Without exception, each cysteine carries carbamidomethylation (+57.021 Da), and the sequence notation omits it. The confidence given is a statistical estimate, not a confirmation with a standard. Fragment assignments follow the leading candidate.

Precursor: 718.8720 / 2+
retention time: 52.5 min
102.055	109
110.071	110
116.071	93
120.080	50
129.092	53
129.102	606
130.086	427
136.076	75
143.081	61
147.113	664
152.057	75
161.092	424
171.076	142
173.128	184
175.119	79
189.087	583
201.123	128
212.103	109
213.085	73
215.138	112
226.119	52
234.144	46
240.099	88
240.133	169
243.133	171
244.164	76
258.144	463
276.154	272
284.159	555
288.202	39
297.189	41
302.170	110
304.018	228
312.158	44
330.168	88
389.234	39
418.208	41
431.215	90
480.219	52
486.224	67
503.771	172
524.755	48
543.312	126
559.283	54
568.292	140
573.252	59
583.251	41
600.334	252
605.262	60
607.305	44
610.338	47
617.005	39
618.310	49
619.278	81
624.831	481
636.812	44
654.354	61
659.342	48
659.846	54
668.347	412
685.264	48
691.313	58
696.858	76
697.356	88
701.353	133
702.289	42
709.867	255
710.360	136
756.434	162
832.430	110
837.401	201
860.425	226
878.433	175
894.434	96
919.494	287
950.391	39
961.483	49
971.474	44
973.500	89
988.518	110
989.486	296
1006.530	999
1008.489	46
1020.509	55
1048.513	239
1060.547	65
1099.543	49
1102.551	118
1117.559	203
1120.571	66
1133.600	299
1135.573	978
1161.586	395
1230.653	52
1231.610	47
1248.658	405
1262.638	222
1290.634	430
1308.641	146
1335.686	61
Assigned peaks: y1 at 147.113; y2 at 276.154; y3 at 389.234; y5 at 543.312; y6 at 600.334; y7 at 756.434; y8 at 919.494; y9 at 1006.530; y9²⁺ at 503.771; y10 at 1135.573; y10²⁺ at 568.292; y11 at 1248.658; y11²⁺ at 624.831; y12 at 1335.686; y12²⁺ at 668.347; b2 at 189.087; b3 at 302.170; b4 at 431.215; b7 at 837.401; b8 at 894.434; b10 at 1048.513; b10²⁺ at 524.755; b11 at 1161.586; b12 at 1290.634; y1-H2O at 129.102; y1-NH3 at 130.086; y2-H2O at 258.144; y9-H2O at 988.518; y10-H2O at 1117.559; y10-H2O²⁺ at 559.283; y11-H2O at 1230.653; y12-H2O²⁺ at 659.342; b2-H2O at 171.076; b3-H2O at 284.159; b12-H2O²⁺ at 636.812; a2 at 161.092; a10 at 1020.509; a11 at 1133.600; a12 at 1262.638; prec-H2O²⁺ at 709.867; prec-NH3²⁺ at 710.360; int SL-CO at 173.128; int SL at 201.123; int GPG at 212.103; int LE-CO at 215.138; int LE at 243.133; int SLE at 330.168; imm. E at 102.055; imm. Y at 136.076; y12-H2O²⁺ isotope at 659.846
Best candidate: TSLESYRGPGLEK 99%
Modifications: none
Formula: C62H101N17O22
Calculated mass: 1435.7307 Da
Precursor error: -0.9 ppm
Share of listed intensity explained: 76%
From protein: 2-dehydro-3-deoxyphosphooctonate aldolase (kdsA, A0AAI8QG81)
Position in protein: 49-61

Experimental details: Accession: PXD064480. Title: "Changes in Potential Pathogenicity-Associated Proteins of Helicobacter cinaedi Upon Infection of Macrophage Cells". Sample: Helicobacter cinaedi CCUG 18818 = ATCC BAA-847. The sample: strain: ATCC BAA-847. The digesting enzyme was trypsin. Instrument of acquisition: Q Exactive HF.